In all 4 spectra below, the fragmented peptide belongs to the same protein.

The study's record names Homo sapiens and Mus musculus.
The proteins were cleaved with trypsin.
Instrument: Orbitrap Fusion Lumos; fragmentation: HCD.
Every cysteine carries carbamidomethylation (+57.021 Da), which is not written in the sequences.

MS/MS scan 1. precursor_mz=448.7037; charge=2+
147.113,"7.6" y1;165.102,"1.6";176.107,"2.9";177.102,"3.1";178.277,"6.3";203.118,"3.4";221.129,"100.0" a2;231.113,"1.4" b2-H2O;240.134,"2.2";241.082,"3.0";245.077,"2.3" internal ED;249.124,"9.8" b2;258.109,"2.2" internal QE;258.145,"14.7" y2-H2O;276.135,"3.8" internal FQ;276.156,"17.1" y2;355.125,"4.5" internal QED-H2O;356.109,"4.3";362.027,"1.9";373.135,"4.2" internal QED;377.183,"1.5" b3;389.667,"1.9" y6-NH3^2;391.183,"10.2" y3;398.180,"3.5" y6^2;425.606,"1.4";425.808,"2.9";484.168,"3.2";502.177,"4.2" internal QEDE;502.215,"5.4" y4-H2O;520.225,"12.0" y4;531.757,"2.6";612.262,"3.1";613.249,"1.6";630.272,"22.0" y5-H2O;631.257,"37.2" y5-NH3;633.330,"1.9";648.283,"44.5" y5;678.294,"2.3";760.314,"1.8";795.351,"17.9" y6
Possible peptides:
  TFQEDEK (confident)

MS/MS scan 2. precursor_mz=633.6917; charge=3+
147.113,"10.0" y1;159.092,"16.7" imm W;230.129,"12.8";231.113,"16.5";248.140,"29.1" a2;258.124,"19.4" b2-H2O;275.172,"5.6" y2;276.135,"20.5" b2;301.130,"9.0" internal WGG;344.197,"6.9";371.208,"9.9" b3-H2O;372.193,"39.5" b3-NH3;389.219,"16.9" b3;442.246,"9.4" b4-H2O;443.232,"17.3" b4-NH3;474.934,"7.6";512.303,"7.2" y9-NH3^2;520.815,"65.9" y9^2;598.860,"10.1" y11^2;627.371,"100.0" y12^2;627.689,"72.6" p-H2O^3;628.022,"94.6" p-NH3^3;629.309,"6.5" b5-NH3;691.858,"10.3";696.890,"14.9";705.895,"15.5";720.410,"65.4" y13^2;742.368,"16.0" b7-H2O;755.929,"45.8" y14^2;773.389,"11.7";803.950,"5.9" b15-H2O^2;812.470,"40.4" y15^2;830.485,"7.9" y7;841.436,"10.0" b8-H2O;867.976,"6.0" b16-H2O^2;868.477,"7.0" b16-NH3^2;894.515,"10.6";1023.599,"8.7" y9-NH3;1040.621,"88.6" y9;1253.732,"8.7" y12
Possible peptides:
  QFLAWGGVPLGRTQLQK (confident)

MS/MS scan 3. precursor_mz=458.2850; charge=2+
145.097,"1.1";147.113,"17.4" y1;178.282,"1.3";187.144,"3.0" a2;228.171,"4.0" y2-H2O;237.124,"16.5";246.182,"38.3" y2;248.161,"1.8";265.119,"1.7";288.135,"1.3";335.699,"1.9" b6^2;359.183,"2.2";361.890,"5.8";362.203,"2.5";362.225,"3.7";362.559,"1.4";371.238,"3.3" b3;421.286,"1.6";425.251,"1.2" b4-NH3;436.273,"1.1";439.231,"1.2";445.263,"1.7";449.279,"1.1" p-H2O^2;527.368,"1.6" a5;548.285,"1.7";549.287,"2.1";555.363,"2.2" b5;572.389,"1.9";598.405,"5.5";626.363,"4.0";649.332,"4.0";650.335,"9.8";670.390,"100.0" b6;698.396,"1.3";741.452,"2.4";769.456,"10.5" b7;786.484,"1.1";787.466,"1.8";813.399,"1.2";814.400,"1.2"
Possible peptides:
  TLRAIDVK (fairly confident)

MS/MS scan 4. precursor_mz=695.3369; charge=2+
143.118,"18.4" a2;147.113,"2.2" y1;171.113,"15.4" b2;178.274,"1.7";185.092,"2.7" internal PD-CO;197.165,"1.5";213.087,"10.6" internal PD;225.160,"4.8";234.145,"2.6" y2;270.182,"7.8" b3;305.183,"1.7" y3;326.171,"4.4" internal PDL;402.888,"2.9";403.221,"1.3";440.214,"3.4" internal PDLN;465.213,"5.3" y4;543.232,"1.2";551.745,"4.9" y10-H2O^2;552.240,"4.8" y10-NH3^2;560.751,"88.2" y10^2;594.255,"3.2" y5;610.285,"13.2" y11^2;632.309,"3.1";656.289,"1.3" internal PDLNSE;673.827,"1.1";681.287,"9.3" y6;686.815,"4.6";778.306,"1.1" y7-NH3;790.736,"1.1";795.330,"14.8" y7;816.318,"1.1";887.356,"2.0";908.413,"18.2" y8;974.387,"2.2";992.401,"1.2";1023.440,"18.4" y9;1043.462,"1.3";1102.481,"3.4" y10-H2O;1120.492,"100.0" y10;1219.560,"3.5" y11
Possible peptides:
  GIVPDLNSECASK (confident)

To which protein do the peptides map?
Centrosomal protein of 192 kDa (CEP192, Q8TEP8, Homo sapiens).